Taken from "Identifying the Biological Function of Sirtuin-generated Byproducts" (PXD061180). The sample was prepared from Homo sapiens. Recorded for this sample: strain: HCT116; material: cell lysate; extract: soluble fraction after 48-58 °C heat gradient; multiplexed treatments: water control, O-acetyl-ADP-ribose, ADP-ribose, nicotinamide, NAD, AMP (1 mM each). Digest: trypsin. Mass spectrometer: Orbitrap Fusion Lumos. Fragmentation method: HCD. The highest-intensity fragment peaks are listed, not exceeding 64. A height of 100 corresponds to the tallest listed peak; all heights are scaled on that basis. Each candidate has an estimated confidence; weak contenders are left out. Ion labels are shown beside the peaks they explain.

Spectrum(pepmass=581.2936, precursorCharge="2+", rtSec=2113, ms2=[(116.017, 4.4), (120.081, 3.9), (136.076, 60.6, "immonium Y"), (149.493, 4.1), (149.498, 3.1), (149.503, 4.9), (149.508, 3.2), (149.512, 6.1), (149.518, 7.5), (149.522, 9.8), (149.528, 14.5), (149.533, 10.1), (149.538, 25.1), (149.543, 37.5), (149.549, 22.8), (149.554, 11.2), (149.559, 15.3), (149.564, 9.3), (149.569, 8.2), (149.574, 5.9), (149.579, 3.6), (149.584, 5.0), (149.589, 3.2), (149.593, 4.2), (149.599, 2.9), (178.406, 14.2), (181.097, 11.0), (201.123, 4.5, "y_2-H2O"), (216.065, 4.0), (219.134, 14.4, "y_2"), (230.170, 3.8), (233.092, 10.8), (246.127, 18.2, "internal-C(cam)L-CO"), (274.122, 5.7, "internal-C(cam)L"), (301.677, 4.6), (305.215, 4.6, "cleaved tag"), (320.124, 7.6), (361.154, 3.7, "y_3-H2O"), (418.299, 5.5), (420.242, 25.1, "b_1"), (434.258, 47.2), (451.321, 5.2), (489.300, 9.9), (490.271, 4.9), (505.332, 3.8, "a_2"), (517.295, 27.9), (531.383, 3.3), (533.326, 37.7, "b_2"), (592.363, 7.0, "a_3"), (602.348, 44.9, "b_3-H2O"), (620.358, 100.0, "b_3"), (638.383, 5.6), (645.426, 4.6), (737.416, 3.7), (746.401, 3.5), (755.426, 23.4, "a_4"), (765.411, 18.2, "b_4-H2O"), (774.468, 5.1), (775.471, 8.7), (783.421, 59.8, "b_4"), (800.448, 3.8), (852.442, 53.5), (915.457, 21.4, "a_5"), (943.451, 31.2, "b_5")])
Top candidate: (tmtpro)-DLSYC(cam)LS
Confidence: good, 95%
Calculated monoisotopic mass: 1160.5708 Da; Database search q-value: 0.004; Neutral mass: 1160.573 Da; Peptide ends: one end was not made by the enzyme